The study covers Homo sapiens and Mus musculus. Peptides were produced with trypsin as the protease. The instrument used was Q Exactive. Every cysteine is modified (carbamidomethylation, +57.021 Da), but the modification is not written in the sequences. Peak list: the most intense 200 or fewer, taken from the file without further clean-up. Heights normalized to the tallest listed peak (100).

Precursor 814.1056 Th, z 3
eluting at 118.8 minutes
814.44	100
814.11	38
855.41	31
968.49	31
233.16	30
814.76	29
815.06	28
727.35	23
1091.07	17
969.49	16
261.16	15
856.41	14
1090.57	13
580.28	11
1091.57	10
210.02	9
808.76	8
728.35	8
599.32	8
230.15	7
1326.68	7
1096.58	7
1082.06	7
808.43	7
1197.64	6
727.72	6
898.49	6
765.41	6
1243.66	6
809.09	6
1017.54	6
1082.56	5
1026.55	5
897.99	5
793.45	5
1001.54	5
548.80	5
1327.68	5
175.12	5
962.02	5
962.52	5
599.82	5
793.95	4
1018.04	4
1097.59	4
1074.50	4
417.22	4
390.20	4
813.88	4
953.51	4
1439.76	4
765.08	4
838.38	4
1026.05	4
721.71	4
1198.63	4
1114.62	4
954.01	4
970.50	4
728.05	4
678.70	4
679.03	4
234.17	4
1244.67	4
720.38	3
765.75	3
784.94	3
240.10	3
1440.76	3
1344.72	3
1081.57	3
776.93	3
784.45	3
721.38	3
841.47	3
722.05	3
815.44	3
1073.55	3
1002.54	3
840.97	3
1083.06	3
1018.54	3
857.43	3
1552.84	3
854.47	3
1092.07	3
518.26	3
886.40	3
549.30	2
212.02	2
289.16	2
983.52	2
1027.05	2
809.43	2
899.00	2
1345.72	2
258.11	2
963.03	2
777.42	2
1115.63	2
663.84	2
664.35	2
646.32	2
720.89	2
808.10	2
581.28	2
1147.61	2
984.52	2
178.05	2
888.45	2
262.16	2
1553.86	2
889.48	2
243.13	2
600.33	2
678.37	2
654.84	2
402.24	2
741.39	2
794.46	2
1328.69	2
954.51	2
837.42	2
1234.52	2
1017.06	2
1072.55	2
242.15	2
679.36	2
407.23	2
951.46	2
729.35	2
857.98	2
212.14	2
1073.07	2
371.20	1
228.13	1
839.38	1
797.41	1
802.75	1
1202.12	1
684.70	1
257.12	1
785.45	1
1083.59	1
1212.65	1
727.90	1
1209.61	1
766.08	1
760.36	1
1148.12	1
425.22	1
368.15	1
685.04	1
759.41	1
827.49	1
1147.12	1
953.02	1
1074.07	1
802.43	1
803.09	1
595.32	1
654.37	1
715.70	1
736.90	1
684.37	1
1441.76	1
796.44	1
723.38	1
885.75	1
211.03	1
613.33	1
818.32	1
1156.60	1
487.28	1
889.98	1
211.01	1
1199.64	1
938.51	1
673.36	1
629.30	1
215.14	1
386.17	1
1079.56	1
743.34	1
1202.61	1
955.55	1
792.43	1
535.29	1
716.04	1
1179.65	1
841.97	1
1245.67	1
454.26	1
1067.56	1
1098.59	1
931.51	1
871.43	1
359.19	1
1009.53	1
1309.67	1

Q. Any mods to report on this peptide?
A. No modification to report.

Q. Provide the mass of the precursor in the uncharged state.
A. That works out to 2439.295 Da: (m/z − 1.00728) × 3.

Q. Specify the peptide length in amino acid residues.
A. The peptide is 19 residues long.

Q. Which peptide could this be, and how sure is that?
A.
1. FLEQQNKLLETKLQFYQNR [0.99]

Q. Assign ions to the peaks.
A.
175.12 y1
289.16 y2
417.22 y3
580.28 y4
727.35 y5
855.41 y6
968.49 y7
1096.58 y8
548.80 y8^2
1197.64 y9
599.32 y9^2
1326.68 y10
663.84 y10^2
1439.76 y11
720.38 y11^2
1552.84 y12
776.93 y12^2
840.97 y13^2
897.99 y14^2
962.02 y15^2
1026.05 y16^2
684.37 y16^3
1090.57 y17^2
1147.12 y18^2
765.08 y18^3
261.16 b2
390.20 b3
518.26 b4
646.32 b5
760.36 b6
888.45 b7
1001.54 b8
1114.62 b9
1243.66 b10
1344.72 b11
736.90 b12^2
793.45 b13^2
838.38 y6-NH3
951.46 y7-NH3
1079.56 y8-NH3
654.84 y10-H2O^2
889.48 y14-NH3^2
953.02 y15-H2O^2
953.51 y15-NH3^2
1017.06 y16-H2O^2
1017.54 y16-NH3^2
1081.57 y17-H2O^2
1082.06 y17-NH3^2
629.30 b5-NH3
871.43 b7-NH3
613.33 b10-H2O^2
727.90 b12-H2O^2
784.45 b13-H2O^2
784.94 b13-NH3^2
1067.56 b17-H2O^2
233.16 a2
808.10 p-H2O^3
808.43 p-NH3^3
212.14 int. TK-H2O
215.14 int. LE-CO
230.15 int. TK
240.10 int. EQ-H2O
242.15 int. LQ
243.13 int. LE
257.12 int. QQ
258.11 int. EQ
359.19 int. ETK
368.15 int. EQQ-H2O
386.17 int. EQQ
234.17 a2+i
262.16 b2+i
549.30 y8^2+i
581.28 y4+i
599.82 y9^2+i
664.35 y10^2+i
684.70 y16^3+i
685.04 y16^3+2i
720.89 y11^2+i
721.38 y11^2+2i
765.41 y18^3+i
765.75 y18^3+2i
766.08 y18^3+3i
777.42 y12^2+i
785.45 b13-NH3^2+i
793.95 b13^2+i
794.46 b13^2+2i
808.76 p-NH3^3+i
809.09 p-NH3^3+2i
809.43 p-NH3^3+3i
839.38 y6-NH3+i
841.47 y13^2+i
841.97 y13^2+2i
856.41 y6+i
889.98 y14-NH3^2+i
898.49 y14^2+i
899.00 y14^2+2i
954.01 y15-NH3^2+i
954.51 y15-NH3^2+2i
962.52 y15^2+i
963.03 y15^2+2i
969.49 y7+i
970.50 y7+2i
1002.54 b8+i
1018.04 y16-NH3^2+i
1018.54 y16-NH3^2+2i
1026.55 y16^2+i
1027.05 y16^2+2i
1082.56 y17-NH3^2+i
1083.06 y17-NH3^2+2i
1091.07 y17^2+i
1091.57 y17^2+2i
1092.07 y17^2+3i
1097.59 y8+i
1098.59 y8+2i
1115.63 b9+i
1198.63 y9+i
1199.64 y9+2i
1244.67 b10+i
1245.67 b10+2i
1327.68 y10+i
1328.69 y10+2i
1345.72 b11+i
1440.76 y11+i
1441.76 y11+2i
1553.86 y12+i